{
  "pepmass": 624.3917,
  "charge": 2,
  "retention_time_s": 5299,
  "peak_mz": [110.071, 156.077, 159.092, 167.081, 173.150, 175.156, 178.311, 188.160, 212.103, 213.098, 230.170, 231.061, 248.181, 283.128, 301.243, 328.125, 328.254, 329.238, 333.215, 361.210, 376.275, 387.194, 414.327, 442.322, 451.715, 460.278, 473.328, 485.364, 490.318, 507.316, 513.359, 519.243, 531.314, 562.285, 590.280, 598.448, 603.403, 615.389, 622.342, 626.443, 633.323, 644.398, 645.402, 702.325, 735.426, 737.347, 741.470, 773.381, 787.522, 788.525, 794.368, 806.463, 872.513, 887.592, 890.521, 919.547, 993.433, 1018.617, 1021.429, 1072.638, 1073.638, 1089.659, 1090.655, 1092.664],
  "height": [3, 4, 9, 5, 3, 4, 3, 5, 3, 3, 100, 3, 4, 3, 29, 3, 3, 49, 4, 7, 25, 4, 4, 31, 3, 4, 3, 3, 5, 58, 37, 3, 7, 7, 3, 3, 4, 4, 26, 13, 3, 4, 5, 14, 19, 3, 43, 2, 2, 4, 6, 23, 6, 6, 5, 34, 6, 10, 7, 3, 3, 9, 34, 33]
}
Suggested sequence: (+229.16)-VLAIDMK(+229.16) - very high
Chemical formula: C51[13C]8H104N10[15N]2O14S
Error: -2.9 ppm
Bonds covered: 6 of 6
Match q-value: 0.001
Protein match: Bifunctional epoxide hydrolase 2 (Ephx2, P34914)
Residues: 286-292
Measured neutral mass: 1246.769 Da
Order not shown by the fragments: none
Peak annotations: cleaved tag 230.170, a1 301.243, b1 329.238, y1 376.275, a2 414.327, b2 442.322, y6++ 460.278, a3 485.364, y2 507.316, b3 513.359, a4 598.448, precursor-H2O++ 615.389, y3 622.342, b4 626.443, y4 735.426, b5 741.470, y5 806.463, b6 872.513, y6 919.547

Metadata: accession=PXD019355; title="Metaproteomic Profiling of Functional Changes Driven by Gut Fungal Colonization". Sample organism: Mus musculus. Gnotobiotic mice were colonized with a bacterial consortium, a fungal consortium, both, or kept germ-free to study how gut fungi change the host proteome. Jejunal tissue was analysed with TMT 6-plex labelling, with several samples mixed in each run. Digestion: trypsin. Fragment spectra were generated by HCD and measured on Orbitrap Fusion Lumos.